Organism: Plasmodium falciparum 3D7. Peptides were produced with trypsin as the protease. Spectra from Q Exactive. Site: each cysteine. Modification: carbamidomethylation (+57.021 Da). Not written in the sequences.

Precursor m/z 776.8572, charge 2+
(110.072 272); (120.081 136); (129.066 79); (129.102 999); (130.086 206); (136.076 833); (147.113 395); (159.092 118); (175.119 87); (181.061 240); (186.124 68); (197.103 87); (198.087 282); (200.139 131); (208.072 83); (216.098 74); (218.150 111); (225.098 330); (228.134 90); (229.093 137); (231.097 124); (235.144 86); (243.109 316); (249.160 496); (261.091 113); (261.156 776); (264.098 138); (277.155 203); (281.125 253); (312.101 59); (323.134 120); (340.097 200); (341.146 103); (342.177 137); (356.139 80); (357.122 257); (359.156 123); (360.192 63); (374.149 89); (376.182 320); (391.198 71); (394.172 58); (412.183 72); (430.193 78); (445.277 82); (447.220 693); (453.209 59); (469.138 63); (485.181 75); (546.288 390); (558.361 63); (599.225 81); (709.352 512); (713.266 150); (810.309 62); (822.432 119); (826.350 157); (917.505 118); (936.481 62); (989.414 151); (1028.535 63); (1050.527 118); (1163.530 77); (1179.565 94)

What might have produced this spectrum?
QNMENNIYVADNK
Probability: 0.99

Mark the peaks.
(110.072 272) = unknown; (120.081 136) = unknown; (129.066 79) = unknown; (129.102 999) = y1-H2O; (130.086 206) = y1-NH3; (136.076 833) = Imm-Y; (147.113 395) = y1; (159.092 118) = unknown; (175.119 87) = unknown; (181.061 240) = unknown; (186.124 68) = unknown; (197.103 87) = unknown; (198.087 282) = unknown; (200.139 131) = int. NI-CO; (208.072 83) = unknown; (216.098 74) = unknown; (218.150 111) = unknown; (225.098 330) = b2-H2O; (228.134 90) = int. NI; (229.093 137) = int. NN; (231.097 124) = unknown; (235.144 86) = unknown; (243.109 316) = b2; (249.160 496) = int. IY-CO; (261.091 113) = int. ME; (261.156 776) = y2; (264.098 138) = unknown; (277.155 203) = int. IY; (281.125 253) = unknown; (312.101 59) = unknown; (323.134 120) = unknown; (340.097 200) = unknown; (341.146 103) = unknown; (342.177 137) = int. NNI; (356.139 80) = b3-H2O; (357.122 257) = b3-NH3; (359.156 123) = y3-NH3; (360.192 63) = unknown; (374.149 89) = b3; (376.182 320) = y3; (391.198 71) = int. NIY; (394.172 58) = unknown; (412.183 72) = unknown; (430.193 78) = y4-NH3; (445.277 82) = unknown; (447.220 693) = y4; (453.209 59) = unknown; (469.138 63) = unknown; (485.181 75) = b4-H2O; (546.288 390) = y5; (558.361 63) = unknown; (599.225 81) = b5-H2O; (709.352 512) = y6; (713.266 150) = b6-H2O; (810.309 62) = unknown; (822.432 119) = y7; (826.350 157) = b7-H2O; (917.505 118) = unknown; (936.481 62) = y8; (989.414 151) = b8-H2O; (1028.535 63) = unknown; (1050.527 118) = y9; (1163.530 77) = unknown; (1179.565 94) = y10

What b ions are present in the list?
b2 and b3.